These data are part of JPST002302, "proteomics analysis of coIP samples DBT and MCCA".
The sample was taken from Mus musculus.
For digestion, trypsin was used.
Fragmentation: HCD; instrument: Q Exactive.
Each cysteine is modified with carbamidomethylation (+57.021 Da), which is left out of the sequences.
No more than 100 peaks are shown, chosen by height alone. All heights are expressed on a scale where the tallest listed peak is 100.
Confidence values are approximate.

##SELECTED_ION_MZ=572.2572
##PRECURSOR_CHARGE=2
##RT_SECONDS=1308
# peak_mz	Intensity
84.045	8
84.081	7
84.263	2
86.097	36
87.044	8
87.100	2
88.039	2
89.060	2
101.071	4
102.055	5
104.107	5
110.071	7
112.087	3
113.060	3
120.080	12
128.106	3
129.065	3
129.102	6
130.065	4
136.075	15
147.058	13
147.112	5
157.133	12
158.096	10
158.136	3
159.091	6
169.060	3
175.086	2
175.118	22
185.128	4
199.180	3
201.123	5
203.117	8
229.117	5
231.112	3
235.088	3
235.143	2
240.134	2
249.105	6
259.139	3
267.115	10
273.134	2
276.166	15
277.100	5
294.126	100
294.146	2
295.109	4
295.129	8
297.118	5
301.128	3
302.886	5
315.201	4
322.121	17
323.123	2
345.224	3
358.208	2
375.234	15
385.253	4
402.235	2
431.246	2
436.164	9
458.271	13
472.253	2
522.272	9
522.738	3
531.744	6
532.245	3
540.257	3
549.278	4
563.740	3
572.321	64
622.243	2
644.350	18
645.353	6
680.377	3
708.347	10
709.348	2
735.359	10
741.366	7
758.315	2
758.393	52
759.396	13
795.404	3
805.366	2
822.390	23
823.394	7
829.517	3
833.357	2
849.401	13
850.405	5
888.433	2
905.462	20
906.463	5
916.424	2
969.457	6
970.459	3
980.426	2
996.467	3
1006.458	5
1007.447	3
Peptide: [+43.0058]-MFNWM[+15.9949]VTR
Confidence: 0.90
Molecular formula: C50H74N14O13S2
Calculated monoisotopic mass: 1142.5001 Da
Precursor mass error: -0.2 ppm
Matched intensity: 51%
Neutral mass: 1142.500 Da
Order not shown by the fragments: none
Peak assignments: immonium R-17 (112.087), immonium F (120.080), a1 (147.058), immonium W (159.091), y1 (175.118), y2-17 (259.139), y2 (276.166), a2 (294.126), a2 M+1 (295.129), b2 (322.121), b2 M+1 (323.123), y3-17 (358.208), y3 (375.234), b3 (436.164), y4-64 (458.271), y4 (522.272), precursor-64^2 (540.257), precursor-17^2 (563.740), b4 (622.243), y5-64 (644.350), y5-64 M+1 (645.353), y5 (708.347), y5 M+1 (709.348), y6-64 (758.393), y6-64 M+1 (759.396), y6-17 (805.366), y6 (822.390), y6 M+1 (823.394), y7-64 (905.462), y7-64 M+1 (906.463), y7 (969.457), y7 M+1 (970.459)